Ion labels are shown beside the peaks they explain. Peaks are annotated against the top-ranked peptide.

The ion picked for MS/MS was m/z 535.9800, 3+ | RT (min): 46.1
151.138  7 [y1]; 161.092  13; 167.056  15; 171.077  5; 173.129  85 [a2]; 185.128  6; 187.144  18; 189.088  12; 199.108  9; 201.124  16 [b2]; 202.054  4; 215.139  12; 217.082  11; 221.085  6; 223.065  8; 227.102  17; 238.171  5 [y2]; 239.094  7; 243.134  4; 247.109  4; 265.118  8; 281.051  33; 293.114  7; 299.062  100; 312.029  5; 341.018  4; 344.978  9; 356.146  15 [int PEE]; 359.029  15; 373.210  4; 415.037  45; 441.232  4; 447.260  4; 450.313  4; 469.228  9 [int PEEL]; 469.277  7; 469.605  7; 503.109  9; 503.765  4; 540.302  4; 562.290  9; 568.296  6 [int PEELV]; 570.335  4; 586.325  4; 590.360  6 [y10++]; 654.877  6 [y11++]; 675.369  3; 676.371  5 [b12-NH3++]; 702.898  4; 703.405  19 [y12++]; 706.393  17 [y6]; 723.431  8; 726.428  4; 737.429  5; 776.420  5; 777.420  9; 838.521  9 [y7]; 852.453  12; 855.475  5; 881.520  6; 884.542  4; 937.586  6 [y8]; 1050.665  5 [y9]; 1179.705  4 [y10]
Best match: TVPEELVK[Label:2H(4)]PEELSK[Label:2H(4)]
ID confidence: 99%
Lower-ranked matches: none in contention
PTMs: a SILAC label on K8 and a SILAC label on K14 | Elemental formula: C71H112[2H]8N16O25 | Error: +4.3 ppm | Matched intensity: 30% | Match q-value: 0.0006 | Species: Homo sapiens | Observed mass: 1604.918 Da

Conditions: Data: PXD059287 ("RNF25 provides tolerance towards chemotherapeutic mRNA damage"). The material is from Homo sapiens. The study asks how cells tolerate RNA damage caused by the chemotherapeutic nucleoside analogue azacytidine, and identifies RNF25 as a resistance factor and GCN1/GCN2 as mediators of the integrated stress response. Triple-SILAC-labelled HAP1 cells of different genotypes (control AAVS, RNF25, GCN1 or GCN2 knockout) were treated with cytidine or azacytidine for 4 hours. Labels were pooled, and ubiquitylome (diGly) and phosphoproteome enrichments were analysed. Experimental condition: strain: HAP1; material: cells; dose: 5 µM; time: 4 hours; extract: diGly (ubiquitin remnant) peptide enrichment. Peptides were generated by digestion with trypsin. How were the spectra acquired? On Q Exactive Plus, using HCD.